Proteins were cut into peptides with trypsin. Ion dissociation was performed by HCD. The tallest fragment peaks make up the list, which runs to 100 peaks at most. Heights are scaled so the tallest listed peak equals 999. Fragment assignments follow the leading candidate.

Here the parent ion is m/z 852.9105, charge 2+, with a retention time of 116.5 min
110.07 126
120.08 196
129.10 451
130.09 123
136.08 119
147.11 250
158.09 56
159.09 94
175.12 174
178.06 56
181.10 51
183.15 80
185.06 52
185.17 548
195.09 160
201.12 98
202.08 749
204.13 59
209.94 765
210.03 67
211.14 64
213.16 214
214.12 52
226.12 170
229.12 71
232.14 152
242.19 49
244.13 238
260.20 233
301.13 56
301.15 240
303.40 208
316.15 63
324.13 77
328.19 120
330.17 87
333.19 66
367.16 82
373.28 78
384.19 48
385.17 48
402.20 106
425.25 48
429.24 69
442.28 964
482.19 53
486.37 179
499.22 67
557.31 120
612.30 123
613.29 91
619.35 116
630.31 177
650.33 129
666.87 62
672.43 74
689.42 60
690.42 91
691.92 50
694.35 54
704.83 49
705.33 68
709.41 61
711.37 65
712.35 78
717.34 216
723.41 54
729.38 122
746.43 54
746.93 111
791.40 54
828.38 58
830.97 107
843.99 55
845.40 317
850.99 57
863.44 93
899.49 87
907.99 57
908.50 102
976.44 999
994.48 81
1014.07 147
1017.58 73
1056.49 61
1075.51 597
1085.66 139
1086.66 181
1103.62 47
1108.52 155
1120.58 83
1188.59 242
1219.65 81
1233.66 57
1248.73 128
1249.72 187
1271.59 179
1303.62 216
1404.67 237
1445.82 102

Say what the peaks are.
y1 +R (175.12); y2 +G (232.14); y4 +PL (442.28); y5 +D (557.31); y6 +C(+57.02) (717.34); y7 +Q (845.40); y8 +M (976.44); y9 +V (1075.51); y10 +L (1188.59); y11 +D (1303.62); y12 +T (1404.67); b2 +SN (202.08); b3 +V (301.15); b4 +T (402.20); b6 +DL (630.31); b7 +V (729.38); y1-NH3 (158.09); y4-NH3 (425.25); y7-NH3 (828.38); b2-NH3 (185.06); b4-H2O (384.19); b4-NH3 (385.17); b5-H2O (499.22); b6-H2O (612.30); b6-NH3 (613.29); b7-H2O (711.37); b7-NH3 (712.35); int(PL-CO) (183.15); int(VT) (201.12); int(PL) (211.14); int(NV) (214.12); int(DL) (229.12); int(VTD) (316.15); int(TDL) (330.17); int(VTDL) (429.24)

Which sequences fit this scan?
SNVTDLVMQC(+57.02)DPLGR
Reliability: confident, 99%
Likely also present: VIDKYGDKIADLLLK [z=2] - y1 (147.11); b2 (213.16); y2 (260.20); b3 (328.19); y3 (373.28); y4 (486.37); b5 (619.35); y6 (672.43); b7 (791.40); y10 (1085.66); b10 (1103.62); y11 (1248.73)